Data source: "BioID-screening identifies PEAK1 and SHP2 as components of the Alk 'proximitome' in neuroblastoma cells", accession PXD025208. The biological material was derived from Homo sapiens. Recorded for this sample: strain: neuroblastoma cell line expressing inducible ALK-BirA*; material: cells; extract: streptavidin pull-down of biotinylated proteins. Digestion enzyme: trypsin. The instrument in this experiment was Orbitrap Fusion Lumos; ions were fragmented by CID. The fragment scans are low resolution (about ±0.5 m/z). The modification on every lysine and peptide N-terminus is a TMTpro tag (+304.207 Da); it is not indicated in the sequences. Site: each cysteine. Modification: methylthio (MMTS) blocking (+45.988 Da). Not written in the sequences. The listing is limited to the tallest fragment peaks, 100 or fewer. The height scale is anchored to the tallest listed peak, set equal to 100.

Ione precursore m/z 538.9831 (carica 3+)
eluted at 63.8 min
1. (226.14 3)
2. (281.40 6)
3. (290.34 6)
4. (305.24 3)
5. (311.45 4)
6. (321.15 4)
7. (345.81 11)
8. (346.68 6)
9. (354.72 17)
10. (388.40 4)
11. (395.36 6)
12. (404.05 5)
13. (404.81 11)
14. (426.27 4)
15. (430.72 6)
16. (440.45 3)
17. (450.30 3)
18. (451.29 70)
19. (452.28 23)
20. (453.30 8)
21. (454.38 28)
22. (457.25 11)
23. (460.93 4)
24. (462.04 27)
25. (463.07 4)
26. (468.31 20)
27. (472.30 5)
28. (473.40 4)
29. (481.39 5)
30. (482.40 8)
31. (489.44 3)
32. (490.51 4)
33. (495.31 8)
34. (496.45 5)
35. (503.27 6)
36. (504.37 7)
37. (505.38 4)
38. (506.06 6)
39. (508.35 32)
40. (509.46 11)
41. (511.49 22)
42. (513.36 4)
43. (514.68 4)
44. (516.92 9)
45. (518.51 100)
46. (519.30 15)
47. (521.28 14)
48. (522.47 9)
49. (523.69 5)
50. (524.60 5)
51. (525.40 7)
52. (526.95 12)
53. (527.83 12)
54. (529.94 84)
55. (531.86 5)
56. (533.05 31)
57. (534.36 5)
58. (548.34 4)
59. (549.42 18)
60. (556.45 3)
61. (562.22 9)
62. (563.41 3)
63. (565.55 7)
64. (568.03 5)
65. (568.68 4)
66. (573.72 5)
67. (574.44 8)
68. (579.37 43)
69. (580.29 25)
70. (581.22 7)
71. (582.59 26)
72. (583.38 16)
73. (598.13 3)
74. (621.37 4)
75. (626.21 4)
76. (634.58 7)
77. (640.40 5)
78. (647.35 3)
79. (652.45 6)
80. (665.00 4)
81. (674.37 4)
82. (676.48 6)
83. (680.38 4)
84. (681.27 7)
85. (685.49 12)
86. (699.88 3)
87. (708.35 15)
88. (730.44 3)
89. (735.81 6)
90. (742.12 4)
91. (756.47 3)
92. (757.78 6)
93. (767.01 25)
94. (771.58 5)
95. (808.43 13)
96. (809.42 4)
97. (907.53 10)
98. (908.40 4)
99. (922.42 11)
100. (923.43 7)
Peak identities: 518.51 (b6^2+), 451.29 (y1), 533.05 (prec-H2O^3+), 454.38 (b5^2+), 452.28 (y1 isotope), 354.72 (y3^2+), 708.35 (y3), 808.43 (b4), 907.53 (b5), 516.92 (y6-H2O^2+), 562.22 (y2-H2O), 908.40 (b5 isotope), 809.42 (b4 isotope), 563.41 (y2-H2O isotope)
Sequences that fit: {"LFNEVQEK": "moderate"}
Observed mass: 1613.927 Da